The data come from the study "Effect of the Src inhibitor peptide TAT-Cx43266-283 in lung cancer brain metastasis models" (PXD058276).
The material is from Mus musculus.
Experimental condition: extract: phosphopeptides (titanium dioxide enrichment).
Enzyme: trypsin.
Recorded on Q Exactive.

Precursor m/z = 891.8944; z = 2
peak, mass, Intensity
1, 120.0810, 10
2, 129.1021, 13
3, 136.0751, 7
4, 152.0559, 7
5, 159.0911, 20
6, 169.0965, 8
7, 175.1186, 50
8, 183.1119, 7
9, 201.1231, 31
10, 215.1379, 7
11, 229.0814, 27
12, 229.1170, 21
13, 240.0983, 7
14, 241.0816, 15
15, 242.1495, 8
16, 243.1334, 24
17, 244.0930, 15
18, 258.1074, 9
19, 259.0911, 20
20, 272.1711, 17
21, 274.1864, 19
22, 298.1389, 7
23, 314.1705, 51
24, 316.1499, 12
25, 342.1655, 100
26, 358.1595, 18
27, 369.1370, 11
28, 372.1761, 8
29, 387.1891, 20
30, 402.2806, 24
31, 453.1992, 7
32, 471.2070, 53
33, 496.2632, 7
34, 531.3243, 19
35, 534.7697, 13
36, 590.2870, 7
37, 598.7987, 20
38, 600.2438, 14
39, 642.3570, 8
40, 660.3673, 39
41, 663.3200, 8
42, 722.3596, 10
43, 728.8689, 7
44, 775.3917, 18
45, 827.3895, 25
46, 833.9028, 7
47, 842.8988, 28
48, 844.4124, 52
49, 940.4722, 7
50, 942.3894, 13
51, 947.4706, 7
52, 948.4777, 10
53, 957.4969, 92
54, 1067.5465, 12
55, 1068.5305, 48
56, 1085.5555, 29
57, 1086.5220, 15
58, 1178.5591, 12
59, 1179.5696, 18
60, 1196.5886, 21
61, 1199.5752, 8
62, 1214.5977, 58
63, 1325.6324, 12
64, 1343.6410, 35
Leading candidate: [Acetyl]-ADLEEQLS[Phospho]DEEKVR
Confidence: 99%
Other contenders: none in contention
Modifications: acetylation on the N-terminus and phosphorylation on S8 | Formula: C70H116N19O33P | Calculated monoisotopic mass: 1781.7721 Da | Cleavages seen: 11 of 13 | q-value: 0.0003 | Protein's organism: Mus musculus
Matched peaks: 175.1186 y1; 201.1231 int. DL-CO; 215.1379 int. LE-CO; 229.0814 b2; 229.1170 int. DL; 240.0983 int. EQ-H2O; 241.0816 int. EE-H2O; 242.1495 int. QL; 243.1334 int. LE; 258.1074 int. EQ; 259.0911 int. EE; 274.1864 y2; 314.1705 a3; 342.1655 b3; 358.1595 int. DLE; 372.1761 int. LEE; 387.1891 int. EEK; 402.2806 y3; 453.1992 b4-H2O; 471.2070 b4; 531.3243 y4; 600.2438 b5; 642.3570 y5-H2O; 660.3673 y5; 728.8689 y12-H3PO4^2; 775.3917 y6; 842.8988 precursor-H3PO4^2; 844.4124 y7-H3PO4; 942.3894 y7; 957.4969 y8-H3PO4; 1085.5555 y9-H3PO4; 1214.5977 y10-H3PO4; 1343.6410 y11-H3PO4